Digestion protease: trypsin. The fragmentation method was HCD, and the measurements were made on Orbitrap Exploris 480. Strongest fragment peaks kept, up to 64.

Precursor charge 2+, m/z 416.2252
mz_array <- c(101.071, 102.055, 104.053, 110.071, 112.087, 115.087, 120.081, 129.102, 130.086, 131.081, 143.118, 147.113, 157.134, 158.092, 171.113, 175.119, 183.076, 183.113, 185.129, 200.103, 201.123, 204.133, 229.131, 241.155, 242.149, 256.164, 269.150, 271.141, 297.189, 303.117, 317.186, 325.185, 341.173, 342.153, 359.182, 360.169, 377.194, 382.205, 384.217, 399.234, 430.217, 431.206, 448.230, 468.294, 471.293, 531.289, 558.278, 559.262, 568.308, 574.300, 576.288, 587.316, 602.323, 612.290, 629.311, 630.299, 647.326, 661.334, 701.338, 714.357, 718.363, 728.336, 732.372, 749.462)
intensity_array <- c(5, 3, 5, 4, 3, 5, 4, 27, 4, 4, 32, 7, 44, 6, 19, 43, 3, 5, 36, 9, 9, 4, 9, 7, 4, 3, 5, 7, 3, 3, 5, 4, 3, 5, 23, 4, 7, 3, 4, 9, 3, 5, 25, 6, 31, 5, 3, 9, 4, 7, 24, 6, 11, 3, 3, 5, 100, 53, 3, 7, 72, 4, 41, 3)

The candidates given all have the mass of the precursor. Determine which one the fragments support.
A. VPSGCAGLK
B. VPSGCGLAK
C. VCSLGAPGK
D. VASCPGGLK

The answer is VASCPGGLK, option D. b and y ions matched to peaks: 2 for A, 2 for B, 3 for C and 6 for D.

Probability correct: 0.99
Identified fragments: 147.113 [y1], 471.293 [y5], 574.300 [y6], 661.334 [y7], 732.372 [y8], 171.113 [b2], 129.102 [y1-18], 130.086 [y1-17], 714.357 [y8-18], 143.118 [a2], 325.185 [int(PGGL)]